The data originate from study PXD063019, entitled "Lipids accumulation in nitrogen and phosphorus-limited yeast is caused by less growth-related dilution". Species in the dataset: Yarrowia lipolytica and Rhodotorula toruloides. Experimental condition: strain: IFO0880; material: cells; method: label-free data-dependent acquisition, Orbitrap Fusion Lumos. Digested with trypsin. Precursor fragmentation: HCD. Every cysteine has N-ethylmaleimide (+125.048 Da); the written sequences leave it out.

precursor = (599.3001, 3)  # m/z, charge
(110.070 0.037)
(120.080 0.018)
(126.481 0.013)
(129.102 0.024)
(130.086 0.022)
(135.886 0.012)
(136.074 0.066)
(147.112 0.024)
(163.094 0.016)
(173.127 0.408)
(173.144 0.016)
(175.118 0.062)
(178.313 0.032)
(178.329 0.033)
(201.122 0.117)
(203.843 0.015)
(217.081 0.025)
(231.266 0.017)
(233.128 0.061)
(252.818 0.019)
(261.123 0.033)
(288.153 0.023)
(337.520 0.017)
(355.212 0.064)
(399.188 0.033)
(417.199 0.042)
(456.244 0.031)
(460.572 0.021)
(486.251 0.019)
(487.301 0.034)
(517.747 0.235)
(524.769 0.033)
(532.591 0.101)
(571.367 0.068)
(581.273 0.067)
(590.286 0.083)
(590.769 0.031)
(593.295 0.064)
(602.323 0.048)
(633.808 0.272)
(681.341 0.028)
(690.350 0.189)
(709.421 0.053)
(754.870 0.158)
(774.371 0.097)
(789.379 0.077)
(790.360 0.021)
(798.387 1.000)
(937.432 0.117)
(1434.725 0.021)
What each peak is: 175.118 [y1], 709.421 [y6], 355.212 [y6++], 456.244 [y8++], 524.769 [y9++], 590.286 [y10++], 633.808 [y11++], 690.350 [y12++], 754.870 [y13++], 798.387 [y14++], 532.591 [y14+++], 201.122 [b2], 288.153 [b3], 417.199 [b4], 681.341 [y12-H2O++], 789.379 [y14-H2O++], 399.188 [b4-H2O], 173.127 [a2], 593.295 [precursor-H2O+++], 217.081 [int(SE)], 110.070 [imm H]
Call: SLSELSMHSDLGAHRR
Confidence in the match: 0.99
Modifications: none; Chemical formula: C73H122N26O25S; Calculated monoisotopic mass: 1794.8795 Da; Backbone bonds with an ion: 9 of 15; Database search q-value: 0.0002; Precursor neutral mass: 1794.878 Da; Residues the ladder does not order: S1-L2, S9-D10, L11-R15